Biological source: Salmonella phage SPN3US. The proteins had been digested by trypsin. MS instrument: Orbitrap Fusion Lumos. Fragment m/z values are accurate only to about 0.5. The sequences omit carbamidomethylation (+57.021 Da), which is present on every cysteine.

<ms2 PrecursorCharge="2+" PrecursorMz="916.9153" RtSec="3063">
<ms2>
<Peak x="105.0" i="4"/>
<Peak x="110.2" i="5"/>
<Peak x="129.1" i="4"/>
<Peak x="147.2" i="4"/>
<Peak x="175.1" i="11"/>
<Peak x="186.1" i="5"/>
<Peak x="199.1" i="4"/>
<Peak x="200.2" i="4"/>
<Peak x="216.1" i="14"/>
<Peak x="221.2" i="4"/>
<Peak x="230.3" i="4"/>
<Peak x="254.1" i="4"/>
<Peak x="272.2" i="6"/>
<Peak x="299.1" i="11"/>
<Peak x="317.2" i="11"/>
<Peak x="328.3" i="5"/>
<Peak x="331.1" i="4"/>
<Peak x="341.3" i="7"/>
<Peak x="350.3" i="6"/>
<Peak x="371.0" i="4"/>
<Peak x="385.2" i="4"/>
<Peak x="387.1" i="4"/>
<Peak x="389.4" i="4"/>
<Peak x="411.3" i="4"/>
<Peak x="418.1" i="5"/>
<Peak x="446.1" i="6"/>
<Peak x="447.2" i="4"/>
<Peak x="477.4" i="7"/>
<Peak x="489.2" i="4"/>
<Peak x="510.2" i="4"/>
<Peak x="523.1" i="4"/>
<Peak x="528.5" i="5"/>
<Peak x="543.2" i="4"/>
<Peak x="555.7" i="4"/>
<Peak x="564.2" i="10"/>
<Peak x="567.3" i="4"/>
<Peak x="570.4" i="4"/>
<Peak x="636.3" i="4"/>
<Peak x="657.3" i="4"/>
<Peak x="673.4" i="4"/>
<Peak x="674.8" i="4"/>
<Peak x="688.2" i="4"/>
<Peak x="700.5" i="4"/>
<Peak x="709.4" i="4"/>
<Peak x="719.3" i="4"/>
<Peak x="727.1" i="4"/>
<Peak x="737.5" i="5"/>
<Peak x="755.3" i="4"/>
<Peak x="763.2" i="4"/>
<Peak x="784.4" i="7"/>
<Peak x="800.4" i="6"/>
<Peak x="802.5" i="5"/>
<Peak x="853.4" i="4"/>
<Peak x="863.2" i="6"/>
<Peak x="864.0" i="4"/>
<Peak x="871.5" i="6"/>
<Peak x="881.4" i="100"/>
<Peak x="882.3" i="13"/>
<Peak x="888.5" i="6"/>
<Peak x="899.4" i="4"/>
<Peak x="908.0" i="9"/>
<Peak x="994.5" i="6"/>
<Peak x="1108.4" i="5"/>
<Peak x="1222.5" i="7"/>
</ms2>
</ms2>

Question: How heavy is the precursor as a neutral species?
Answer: A neutral mass of 1831.816 Da follows from (m/z − 1.00728) × 2.

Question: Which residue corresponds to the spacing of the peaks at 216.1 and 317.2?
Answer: The residue matching the gap of 101.1 is threonine (T), residue mass 101.0.

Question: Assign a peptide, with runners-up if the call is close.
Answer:
#1 SQTFM[+15.9949]GGNIPGYSSTNR (prob. 0.99)

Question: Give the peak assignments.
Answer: y_8 = 881.4, b_2 = 216.1, y_8 13C = 882.3, b_3-H2O = 299.1, b_3 = 317.2, y_1 = 175.1, y_5 = 564.2, parent-H2O 2+ = 908.0, y_7 = 784.4, y_12 = 1222.5, b_4-H2O = 446.1, y_9 = 994.5, y_2-NH3 = 272.2, y_10 = 1108.4, b_2-NH3 = 199.1, y_6-H2O = 709.4

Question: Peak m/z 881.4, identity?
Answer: That peak, m/z 881.4, is y_8: the last 8 residues (PGYSSTNR), charge 1+.

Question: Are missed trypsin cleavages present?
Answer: No missed cleavages.

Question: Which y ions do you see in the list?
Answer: y1, y5, y7, y8, y9, y10 and y12.